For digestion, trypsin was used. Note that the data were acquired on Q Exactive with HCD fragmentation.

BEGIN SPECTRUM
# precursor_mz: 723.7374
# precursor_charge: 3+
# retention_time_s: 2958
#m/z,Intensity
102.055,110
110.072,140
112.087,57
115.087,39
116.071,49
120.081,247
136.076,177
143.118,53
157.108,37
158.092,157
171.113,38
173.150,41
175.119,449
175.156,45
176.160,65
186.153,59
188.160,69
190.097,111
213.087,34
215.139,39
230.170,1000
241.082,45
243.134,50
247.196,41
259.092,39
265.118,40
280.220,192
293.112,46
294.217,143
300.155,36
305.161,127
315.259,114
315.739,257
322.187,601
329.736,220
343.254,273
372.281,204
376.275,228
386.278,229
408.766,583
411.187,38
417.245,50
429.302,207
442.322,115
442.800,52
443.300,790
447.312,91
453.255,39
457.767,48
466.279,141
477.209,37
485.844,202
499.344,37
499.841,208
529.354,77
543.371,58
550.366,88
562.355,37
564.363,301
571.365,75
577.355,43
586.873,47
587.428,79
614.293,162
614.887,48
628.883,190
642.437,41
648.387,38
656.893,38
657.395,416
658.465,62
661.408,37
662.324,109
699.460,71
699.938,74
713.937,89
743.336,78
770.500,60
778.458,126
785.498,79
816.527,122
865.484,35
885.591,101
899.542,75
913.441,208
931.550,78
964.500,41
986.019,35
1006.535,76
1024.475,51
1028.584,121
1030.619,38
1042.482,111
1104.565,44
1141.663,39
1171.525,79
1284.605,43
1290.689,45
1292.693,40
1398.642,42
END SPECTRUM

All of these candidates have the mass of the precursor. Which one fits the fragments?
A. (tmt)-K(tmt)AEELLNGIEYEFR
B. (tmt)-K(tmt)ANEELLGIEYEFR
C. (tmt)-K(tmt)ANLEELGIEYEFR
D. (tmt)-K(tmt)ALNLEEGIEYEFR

Answer: D
The number of matched b and y ions is 13 for A, 13 for B, 16 for C and 22 for D.

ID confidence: almost certain, 99%
Peak annotations: 102.055 = Imm-E; 112.087 = Imm-R-NH3; 120.081 = Imm-F; 136.076 = Imm-Y; 143.118 = internal GI-CO; 157.108 = y1-H2O; 158.092 = y1-NH3; 171.113 = internal GI; 175.119 = y1; 215.139 = internal LE-CO; 230.170 = tag ion; 241.082 = internal EE-H2O; 243.134 = internal LE; 259.092 = internal EE; 265.118 = internal EY-CO; 293.112 = internal EY; 294.217 = b1++; 300.155 = internal EGI; 305.161 = y2-NH3; 322.187 = y2; 329.736 = b2++; 386.278 = b3++; 443.300 = b4++; 499.841 = b5++; 564.363 = b6++; 587.428 = b1; 614.293 = y4; 628.883 = b7++; 648.387 = b8-H2O++; 657.395 = b8++; 658.465 = b2; 713.937 = b9++; 743.336 = y5; 778.458 = b10++; 885.591 = b4; 913.441 = y7; 1024.475 = y8-H2O; 1042.482 = y8; 1171.525 = y9; 1284.605 = y10; 1398.642 = y11